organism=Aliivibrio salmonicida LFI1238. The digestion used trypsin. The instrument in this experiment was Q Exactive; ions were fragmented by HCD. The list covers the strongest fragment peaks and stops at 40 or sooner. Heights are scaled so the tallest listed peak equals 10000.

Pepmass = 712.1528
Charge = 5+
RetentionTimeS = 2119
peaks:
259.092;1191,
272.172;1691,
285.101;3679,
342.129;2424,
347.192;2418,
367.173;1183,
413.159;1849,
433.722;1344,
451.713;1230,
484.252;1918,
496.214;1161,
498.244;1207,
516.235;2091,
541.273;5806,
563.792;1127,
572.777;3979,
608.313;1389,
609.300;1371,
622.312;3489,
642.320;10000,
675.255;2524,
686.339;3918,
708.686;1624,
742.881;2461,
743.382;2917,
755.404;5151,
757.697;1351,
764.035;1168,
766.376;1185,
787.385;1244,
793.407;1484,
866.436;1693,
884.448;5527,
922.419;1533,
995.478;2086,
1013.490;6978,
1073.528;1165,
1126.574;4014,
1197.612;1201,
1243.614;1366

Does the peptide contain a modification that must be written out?
Yes. Mods: oxidation on M1 and oxidation on M19.

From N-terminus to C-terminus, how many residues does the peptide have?
Length: 31 residues.

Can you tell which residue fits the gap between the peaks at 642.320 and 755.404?
It works out to 113.084, which fits leucine or isoleucine (L/I) (residue mass 113.084).

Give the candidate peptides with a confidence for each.
M[Oxidation]HQFDKVELVQITKPEDSM[Oxidation]AALEELTGHAEK
Estimated confidence: 99%

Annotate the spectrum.
* 259.092 = int EE
* 285.101 = b2
* 342.129 = int PED
* 347.192 = y3
* 367.173 = int TGHA
* 413.159 = b3
* 433.722 = y8-18^2
* 451.713 = b7^2
* 484.252 = y4
* 498.244 = y9-18^2
* 516.235 = b8^2
* 541.273 = y5
* 563.792 = y10^2
* 572.777 = b9^2
* 622.312 = b10^2
* 642.320 = y6
* 675.255 = b5
* 686.339 = b11^2
* 742.881 = b12^2
* 743.382 = b12^2 isotope
* 755.404 = y7
* 787.385 = b20^3
* 793.407 = b13^2
* 866.436 = y8-18
* 884.448 = y8
* 922.419 = y17^2
* 995.478 = y9-18
* 1013.490 = y9
* 1126.574 = y10
* 1197.612 = y11
* 1243.614 = b10